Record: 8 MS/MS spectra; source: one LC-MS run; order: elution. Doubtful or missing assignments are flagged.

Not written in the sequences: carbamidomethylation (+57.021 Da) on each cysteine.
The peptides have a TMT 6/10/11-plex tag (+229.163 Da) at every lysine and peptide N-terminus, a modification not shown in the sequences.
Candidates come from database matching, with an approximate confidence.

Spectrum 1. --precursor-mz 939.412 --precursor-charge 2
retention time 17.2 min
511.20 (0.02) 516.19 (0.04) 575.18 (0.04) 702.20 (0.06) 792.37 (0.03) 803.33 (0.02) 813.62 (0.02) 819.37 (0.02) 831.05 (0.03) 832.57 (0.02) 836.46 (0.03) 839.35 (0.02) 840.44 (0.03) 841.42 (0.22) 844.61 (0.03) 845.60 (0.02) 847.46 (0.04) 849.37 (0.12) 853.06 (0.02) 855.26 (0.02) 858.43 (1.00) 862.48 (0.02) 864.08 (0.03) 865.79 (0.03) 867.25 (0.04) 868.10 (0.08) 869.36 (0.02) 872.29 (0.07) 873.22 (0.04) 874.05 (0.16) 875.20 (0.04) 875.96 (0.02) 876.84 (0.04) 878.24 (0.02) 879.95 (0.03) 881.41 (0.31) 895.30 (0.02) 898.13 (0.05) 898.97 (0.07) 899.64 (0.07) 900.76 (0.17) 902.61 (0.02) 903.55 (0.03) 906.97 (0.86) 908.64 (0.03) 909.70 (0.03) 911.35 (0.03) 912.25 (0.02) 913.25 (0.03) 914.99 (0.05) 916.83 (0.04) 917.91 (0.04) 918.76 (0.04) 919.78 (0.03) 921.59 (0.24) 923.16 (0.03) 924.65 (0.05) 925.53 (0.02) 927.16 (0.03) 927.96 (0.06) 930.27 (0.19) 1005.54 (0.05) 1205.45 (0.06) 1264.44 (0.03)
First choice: EM(+15.99)S(+79.97)SLSSEGEVQNR, probability 85% / EM(+15.99)SS(+79.97)LSSEGEVQNR, probability 5%
Localization is not certain.
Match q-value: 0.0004 | Source protein: ATP-binding cassette sub-family C member 3 (Abcc3, B2RX12)
Fragment assignments (top candidate): precursor-H2O²⁺ 930.27, y11 1205.45, y6 702.20, b3-H3PO4 575.18, y4 516.19, b10-H3PO4 1264.44, b5-H2O 855.26

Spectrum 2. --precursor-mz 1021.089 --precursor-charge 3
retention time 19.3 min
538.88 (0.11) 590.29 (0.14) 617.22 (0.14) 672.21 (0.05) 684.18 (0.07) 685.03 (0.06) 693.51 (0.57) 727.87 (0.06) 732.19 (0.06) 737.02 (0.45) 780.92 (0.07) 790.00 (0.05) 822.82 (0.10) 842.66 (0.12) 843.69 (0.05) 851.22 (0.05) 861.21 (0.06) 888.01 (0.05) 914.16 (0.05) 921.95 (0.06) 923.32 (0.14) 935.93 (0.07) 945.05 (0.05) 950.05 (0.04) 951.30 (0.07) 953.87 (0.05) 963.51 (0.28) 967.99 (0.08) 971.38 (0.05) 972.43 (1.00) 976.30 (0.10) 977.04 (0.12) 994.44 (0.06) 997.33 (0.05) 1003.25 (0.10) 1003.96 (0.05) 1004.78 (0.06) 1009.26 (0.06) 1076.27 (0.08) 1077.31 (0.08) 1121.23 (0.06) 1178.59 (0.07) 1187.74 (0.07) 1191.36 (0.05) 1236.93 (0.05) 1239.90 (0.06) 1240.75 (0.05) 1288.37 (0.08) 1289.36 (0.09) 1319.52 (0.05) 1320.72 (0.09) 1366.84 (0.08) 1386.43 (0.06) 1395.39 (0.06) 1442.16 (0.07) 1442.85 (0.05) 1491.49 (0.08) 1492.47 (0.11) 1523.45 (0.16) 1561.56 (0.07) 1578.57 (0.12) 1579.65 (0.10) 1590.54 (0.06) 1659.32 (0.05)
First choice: GTSDSSSGNVS(+79.97)EGDSPPDSQEDTFHGR, probability 45% / GTSDSSSGNVSEGDS(+79.97)PPDSQEDTFHGR, probability 40%
Localization is not certain.
Source protein: PHD finger protein 10 (Phf10, Q9D8M7)
Fragment assignments (top candidate): y8-NH3 972.43, y12²⁺ 693.51, y13²⁺ 737.02, b4 590.29, y5 617.22, b15-H3PO4 1578.57, y9²⁺ 538.88, b15-H3PO4 isotope 1579.65, y15²⁺ 822.82, b25-H3PO4²⁺ 1366.84, y9 1076.27, b14-H3PO4 1491.49, b17²⁺ 935.93, y17-H3PO4²⁺ 921.95, y7 861.21, y6 732.19, b10 1121.23, b7 851.22, y10 1191.36, b12-H3PO4 1319.52

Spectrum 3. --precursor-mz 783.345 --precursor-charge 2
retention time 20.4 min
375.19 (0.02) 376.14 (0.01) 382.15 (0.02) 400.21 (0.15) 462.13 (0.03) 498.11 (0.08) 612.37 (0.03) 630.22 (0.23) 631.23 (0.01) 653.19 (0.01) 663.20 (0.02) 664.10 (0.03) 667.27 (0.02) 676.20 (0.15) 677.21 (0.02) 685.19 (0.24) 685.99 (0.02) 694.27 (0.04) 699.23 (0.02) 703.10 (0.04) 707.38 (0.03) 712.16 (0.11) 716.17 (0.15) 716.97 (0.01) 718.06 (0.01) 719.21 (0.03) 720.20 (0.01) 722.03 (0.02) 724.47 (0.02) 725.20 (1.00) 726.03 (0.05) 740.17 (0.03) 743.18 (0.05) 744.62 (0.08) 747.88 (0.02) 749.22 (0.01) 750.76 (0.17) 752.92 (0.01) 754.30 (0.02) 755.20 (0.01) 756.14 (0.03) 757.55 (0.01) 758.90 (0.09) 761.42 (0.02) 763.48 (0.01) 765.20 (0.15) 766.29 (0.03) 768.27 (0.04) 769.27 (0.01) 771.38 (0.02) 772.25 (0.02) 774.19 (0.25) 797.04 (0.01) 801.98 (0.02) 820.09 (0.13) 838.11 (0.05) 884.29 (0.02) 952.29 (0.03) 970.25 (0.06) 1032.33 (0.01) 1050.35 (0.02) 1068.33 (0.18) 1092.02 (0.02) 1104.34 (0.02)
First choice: TS(+79.97)PSSS(+79.97)PASLSR, probability 90%
Source protein: Choline-phosphate cytidylyltransferase A (Pcyt1a, P49586)
Fragment assignments: precursor-H2O²⁺ 774.19, y6 630.22, y10 1068.33, b2-H3PO4 400.21, b2 498.11, y10-H3PO4 970.25, b6-H3PO4 838.11, y4 462.13, y6-H2O 612.37, b4-H2O 664.10, y7-H3PO4 699.23, y6 isotope 631.23

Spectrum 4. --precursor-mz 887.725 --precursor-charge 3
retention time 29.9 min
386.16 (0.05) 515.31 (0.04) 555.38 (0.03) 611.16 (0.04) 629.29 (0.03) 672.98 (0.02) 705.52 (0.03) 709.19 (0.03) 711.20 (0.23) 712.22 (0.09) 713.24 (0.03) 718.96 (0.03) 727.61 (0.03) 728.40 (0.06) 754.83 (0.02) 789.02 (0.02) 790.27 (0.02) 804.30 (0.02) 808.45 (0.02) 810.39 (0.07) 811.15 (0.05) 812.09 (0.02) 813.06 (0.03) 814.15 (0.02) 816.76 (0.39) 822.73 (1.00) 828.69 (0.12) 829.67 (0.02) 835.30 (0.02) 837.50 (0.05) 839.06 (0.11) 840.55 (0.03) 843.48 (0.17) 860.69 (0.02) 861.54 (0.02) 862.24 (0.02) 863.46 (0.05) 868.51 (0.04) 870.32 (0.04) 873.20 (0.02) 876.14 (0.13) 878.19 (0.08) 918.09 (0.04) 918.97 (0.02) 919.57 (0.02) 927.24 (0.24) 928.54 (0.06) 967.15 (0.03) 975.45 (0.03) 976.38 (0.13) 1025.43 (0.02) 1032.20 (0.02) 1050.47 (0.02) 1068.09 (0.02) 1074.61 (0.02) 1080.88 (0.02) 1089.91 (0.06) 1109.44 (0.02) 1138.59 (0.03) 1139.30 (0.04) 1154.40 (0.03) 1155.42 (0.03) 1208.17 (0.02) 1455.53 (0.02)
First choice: SRSS(+79.97)PS(+79.97)TDHYSQEVPVEPNR, probability 40% / SRSS(+79.97)PST(+79.97)DHYSQEVPVEPNR, probability 15% / S(+79.97)RSSPS(+79.97)TDHYSQEVPVEPNR, probability 10% / SRS(+79.97)SPS(+79.97)TDHYSQEVPVEPNR, probability 10%
Localization is not certain.
Fragment assignments (top candidate): b14-H3PO4²⁺ 927.24, y6 711.20, b14²⁺ 976.38, y6 isotope 712.22, y7 810.39, y3 386.16, y15-H3PO4²⁺ 870.32, y4 515.31, b10-H3PO4²⁺ 705.52, b12-H3PO4²⁺ 813.06, b4-H3PO4 629.29, y10 1154.40, b15-H3PO4²⁺ 975.45, b8-H3PO4²⁺ 555.38, b4-H2O 709.19, b8-H3PO4 1109.44

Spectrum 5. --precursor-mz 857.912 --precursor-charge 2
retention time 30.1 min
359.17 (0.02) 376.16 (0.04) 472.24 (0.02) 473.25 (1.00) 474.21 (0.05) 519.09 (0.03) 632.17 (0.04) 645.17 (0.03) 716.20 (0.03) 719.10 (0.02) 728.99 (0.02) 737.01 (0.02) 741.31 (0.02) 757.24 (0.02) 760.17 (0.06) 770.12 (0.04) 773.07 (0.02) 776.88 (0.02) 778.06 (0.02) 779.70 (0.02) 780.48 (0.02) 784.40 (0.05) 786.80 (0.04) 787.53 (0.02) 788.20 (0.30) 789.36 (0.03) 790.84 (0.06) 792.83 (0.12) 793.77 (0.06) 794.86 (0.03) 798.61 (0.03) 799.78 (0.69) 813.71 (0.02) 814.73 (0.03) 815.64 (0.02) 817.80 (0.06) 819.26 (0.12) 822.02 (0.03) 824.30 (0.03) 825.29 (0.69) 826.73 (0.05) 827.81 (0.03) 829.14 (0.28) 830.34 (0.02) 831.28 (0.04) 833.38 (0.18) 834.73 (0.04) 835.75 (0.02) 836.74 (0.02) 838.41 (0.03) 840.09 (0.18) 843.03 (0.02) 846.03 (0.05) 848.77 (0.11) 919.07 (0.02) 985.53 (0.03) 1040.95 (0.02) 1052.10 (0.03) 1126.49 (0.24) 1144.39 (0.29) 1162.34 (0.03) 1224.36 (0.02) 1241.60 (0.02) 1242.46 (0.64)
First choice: ECISS(+79.97)PSGDPK, probability 85% / ECIS(+79.97)SPSGDPK, probability 10% / ECISSPS(+79.97)GDPK, probability 5%
Localization is not certain.
Source protein: Transcription factor IIIB 90 kDa subunit (Brf1, Q8CFK2)
Fragment assignments (top candidate): y2 473.25, b9 1242.46, b5-H3PO4 788.20, b9-H3PO4 1144.39, y6 829.14, precursor-H2O²⁺ 848.77, y2 isotope 474.21, y1 376.16, b3 632.17, b2 519.09, y8-H3PO4 985.53, b5-H3PO4 isotope 789.36, y4 645.17, y6 isotope 830.34, b10-H3PO4 1241.60, b9-H2O 1224.36

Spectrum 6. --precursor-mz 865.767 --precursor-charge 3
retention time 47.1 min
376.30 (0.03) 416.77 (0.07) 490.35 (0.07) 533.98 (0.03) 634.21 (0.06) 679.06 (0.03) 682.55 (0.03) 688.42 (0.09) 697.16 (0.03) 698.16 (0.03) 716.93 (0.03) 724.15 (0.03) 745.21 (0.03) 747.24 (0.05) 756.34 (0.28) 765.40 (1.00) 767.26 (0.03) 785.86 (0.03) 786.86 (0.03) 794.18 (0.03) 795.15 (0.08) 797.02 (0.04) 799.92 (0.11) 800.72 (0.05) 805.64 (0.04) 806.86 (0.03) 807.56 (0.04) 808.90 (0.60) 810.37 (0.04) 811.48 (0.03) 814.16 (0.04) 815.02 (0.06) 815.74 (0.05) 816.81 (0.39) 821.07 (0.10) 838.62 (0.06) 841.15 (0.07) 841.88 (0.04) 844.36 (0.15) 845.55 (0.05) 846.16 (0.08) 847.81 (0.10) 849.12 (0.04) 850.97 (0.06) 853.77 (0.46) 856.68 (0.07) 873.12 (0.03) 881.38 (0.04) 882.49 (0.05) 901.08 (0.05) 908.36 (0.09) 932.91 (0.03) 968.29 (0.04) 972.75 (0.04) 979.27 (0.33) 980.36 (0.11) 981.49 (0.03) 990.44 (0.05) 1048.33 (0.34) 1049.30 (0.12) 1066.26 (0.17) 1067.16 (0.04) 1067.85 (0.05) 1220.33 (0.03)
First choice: AAS(+79.97)GGAALASPGPGSGSGTPTGSGGK, probability 90%
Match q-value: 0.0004 | Source protein: Ras-interacting protein 1 (Rasip1, Q3U0S6)
Fragment assignments: y16²⁺ 765.40, y17²⁺ 808.90, b10-H2O 1048.33, b9 979.27, y16-H2O²⁺ 756.34, b10 1066.26, y18²⁺ 844.36, b10-H2O isotope 1049.30, b9 isotope 980.36, y17-H2O²⁺ 799.92, y14²⁺ 688.42, b8 908.36, b7 795.15, y5 634.21, y9 990.44, b10-H3PO4 968.29, b9-H3PO4 881.38, b8-H3PO4 810.37, b10 isotope 1067.16, y15²⁺ 716.93, b12 1220.33, b6 724.15, b7-H3PO4 697.16

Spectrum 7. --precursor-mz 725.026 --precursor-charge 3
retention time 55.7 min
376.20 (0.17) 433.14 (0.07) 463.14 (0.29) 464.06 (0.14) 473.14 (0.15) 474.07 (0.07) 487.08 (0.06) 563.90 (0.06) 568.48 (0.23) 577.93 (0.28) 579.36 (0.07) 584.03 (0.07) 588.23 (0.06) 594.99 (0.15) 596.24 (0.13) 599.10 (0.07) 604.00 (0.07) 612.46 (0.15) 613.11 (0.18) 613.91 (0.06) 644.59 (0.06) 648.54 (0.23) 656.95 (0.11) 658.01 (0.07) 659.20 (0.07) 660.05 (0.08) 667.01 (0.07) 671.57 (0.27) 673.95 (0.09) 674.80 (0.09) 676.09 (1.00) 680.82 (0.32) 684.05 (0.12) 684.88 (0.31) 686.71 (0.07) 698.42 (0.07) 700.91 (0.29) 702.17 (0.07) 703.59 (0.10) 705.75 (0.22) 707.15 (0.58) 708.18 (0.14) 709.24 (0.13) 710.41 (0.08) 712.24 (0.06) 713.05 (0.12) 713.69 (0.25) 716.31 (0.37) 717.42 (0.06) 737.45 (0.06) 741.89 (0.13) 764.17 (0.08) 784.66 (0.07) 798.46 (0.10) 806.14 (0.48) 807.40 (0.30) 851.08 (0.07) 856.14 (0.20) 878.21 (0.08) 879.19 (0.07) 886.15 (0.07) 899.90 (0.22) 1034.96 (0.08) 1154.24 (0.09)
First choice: LAS(+79.97)PQPSYAADANDSK, probability 85%
Source protein: Transcription factor Gibbin (Ahdc1, Q6PAL7)
Fragment assignments: b5 806.14, y2 463.14, y3 577.93, b10²⁺ 648.54, b11²⁺ 705.75, b14²⁺ 856.14, b9²⁺ 613.11, y1 376.20, y11²⁺ 684.05, b11-H3PO4²⁺ 656.95, b13²⁺ 798.46, y6 878.21, b10-H3PO4²⁺ 599.10, b9-H3PO4²⁺ 563.90

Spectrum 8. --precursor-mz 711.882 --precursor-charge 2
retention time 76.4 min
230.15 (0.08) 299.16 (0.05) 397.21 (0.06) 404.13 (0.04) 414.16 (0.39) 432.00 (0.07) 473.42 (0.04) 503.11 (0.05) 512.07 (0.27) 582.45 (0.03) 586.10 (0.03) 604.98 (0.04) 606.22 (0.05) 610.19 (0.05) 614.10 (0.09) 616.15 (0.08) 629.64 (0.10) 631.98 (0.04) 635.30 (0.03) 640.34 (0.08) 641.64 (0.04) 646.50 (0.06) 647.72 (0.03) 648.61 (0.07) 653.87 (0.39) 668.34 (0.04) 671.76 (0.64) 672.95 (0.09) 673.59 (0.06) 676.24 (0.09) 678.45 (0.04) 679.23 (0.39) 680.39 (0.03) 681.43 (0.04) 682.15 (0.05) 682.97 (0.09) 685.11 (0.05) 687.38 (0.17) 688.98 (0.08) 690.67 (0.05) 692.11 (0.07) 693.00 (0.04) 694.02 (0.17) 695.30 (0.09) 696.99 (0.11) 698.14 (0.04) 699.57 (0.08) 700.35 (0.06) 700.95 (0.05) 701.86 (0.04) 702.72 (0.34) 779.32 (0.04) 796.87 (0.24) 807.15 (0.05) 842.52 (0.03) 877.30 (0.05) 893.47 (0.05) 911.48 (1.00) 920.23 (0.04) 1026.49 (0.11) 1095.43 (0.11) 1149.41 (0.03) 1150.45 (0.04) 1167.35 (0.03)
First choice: S(+79.97)DPVVIVSAAR, probability 99%
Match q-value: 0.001
Fragment assignments: y9 911.48, b2-H3PO4 414.16, precursor-H2O²⁺ 702.72, b2 512.07, y10 1026.49, y6 616.15, b1 397.21, b4-H3PO4 610.19, b5 807.15, y5 503.11, y9-H2O 893.47, y3-H2O 299.16, a5 779.32, b6 920.23, b10-H3PO4 1150.45, y4 404.13

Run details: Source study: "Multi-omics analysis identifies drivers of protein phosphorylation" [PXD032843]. Origin (species): Mus musculus. The study asks which genetic factors drive protein phosphorylation across genetically diverse mice. Heart, kidney and liver from one male and one female mouse of each of 58 Collaborative Cross strains were profiled for proteins, phosphopeptides and transcripts. Phosphorylation QTL were mapped and mediation analysis identified kinases and other regulators. Each run is a TMT multiplex of many mice. Urea lysis, reduction/alkylation, Lys-C/trypsin digestion, TMT16plex (heart, kidney) or TMT11plex (liver) labelling with pooled reference channel, Fe-NTA phosphopeptide enrichment; nanoLC on Orbitrap Eclipse/Lumos, SPS-MS3, FAIMS. The sample: strain: Collaborative Cross strains (mixed in multiplex); material: liver; treatment: fasted 6 hours; extract: Fe-NTA phosphopeptide enrichment; multiplexed samples: male and female mice of 58 Collaborative Cross strains plus pooled reference. Proteolysis: trypsin. Spectra were acquired by CID fragmentation. Fragment tolerance: 0.5 m/z.